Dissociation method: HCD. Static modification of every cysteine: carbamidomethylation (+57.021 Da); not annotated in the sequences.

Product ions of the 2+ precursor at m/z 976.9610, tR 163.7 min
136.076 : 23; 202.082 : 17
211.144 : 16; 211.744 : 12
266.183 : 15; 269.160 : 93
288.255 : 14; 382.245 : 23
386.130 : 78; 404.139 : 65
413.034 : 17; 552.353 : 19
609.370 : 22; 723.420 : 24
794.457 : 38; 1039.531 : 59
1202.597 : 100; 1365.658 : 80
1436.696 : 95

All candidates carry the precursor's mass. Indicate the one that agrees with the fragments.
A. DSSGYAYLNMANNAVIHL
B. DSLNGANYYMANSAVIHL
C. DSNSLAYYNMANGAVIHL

DSNSLAYYNMANGAVIHL (C). The b and y ion matches total 3 for A, 3 for B and 11 for C.

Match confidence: very high
Fragment annotation: 1202.597 is y11; 1436.696 is y13; 269.160 is y2; 1365.658 is y12; 386.130 is b4-18; 404.139 is b4; 1039.531 is y10; 794.457 is y8; 723.420 is y7; 136.076 is immonium Y; 382.245 is y3; 609.370 is y6; 552.353 is y5; 202.082 is SN internal